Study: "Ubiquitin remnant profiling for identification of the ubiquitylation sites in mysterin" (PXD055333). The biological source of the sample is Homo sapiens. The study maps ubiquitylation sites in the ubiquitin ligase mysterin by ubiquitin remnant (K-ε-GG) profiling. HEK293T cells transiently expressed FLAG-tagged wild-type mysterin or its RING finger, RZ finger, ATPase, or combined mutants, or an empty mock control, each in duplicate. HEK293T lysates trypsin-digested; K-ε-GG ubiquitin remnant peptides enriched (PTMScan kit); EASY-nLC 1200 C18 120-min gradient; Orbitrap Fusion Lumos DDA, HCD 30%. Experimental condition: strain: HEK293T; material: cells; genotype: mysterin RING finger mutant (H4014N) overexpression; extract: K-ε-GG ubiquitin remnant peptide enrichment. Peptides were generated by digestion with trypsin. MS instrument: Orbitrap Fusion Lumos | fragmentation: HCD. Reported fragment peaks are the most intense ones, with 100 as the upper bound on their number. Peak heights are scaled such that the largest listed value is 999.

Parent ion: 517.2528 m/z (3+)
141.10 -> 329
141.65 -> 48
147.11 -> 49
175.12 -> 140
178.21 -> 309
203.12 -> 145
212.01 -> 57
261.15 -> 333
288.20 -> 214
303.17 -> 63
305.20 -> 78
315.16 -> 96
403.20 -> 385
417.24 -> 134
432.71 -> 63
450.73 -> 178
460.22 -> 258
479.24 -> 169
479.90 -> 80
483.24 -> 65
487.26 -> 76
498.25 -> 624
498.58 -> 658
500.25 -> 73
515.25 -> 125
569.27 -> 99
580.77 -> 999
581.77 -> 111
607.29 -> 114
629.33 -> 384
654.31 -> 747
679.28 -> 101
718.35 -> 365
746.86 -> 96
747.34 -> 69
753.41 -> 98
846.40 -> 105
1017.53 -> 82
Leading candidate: K[+114.0429]FMERDPDELR [very strong]
PTMs: a diglycine remnant of ubiquitin on K1
Calculated monoisotopic mass: 1548.7355 Da
Bonds covered: 8 of 10
Source protein: Ubiquitin carboxyl-terminal hydrolase isozyme L3 (UCHL3, P15374)
Location: 211-221
Taxon: Homo sapiens
Residues the ladder does not order: R5-D6, P7-D8
Matched peaks: 580.77: y9 2+ | 654.31: y10 2+ | 629.33: y5 | 288.20: y2 | 450.73: y7 2+ | 175.12: y1 | 417.24: y3 | 515.25: y8 2+ | 315.16: y5 2+